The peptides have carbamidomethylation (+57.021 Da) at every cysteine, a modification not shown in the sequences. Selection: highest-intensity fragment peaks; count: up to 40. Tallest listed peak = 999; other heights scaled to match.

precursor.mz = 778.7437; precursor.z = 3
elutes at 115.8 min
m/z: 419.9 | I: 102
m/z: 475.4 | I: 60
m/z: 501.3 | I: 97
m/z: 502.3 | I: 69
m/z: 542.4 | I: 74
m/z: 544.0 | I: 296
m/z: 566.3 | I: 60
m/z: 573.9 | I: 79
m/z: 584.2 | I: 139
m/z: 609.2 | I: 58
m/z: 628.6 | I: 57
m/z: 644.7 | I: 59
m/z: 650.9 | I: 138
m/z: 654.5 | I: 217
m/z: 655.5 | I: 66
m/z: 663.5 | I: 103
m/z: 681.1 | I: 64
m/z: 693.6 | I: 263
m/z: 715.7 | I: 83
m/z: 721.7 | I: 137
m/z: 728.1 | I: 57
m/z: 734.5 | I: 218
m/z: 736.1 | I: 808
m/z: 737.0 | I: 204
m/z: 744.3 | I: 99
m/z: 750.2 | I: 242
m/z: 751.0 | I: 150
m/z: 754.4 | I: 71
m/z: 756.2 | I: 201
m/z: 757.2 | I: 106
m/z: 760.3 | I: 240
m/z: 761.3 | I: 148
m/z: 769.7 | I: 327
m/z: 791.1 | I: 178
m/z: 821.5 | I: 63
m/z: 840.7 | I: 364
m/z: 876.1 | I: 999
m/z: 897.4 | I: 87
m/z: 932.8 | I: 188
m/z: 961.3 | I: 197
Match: LGDQGIAVLCPSLLHPSCQIR [0.99]
Mods: only the fixed ones
Elemental formula: C100H168N30O30S2
Calculated monoisotopic mass: 2333.1984 Da
Mass error: +4.7 ppm
Explained intensity: 43%
Bonds covered: 9 of 20
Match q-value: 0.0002
Source protein: Ribonuclease/angiogenin inhibitor 1 (RNH1, A0A8C0TL53)
Observed mass: 2333.209 Da
Residues whose order the peaks leave open: L1-Q4, P11-L14, P16-R21
Fragment annotation: y6 at 760.3, y7 at 897.4, y11²⁺ at 654.5, y12²⁺ at 734.5, y13²⁺ at 791.1, y14²⁺ at 840.7, y15²⁺ at 876.1, y16²⁺ at 932.8, y17²⁺ at 961.3, b6 at 584.2, b8 at 754.4, b6-H2O at 566.3, y6+i at 761.3

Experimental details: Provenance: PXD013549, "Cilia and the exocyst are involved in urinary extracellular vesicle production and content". organism=Canis lupus familiaris. Sample conditions: strain: MDCK; material: extracellular vesicles from conditioned medium; medium: MEM with 5% exosome-depleted FBS; extract: ultracentrifugation pellet, tryptic digest. The protease used was trypsin. Acquisition instrument: LTQ Orbitrap Elite. Fragments were measured at unit resolution, so match them within 0.5 m/z.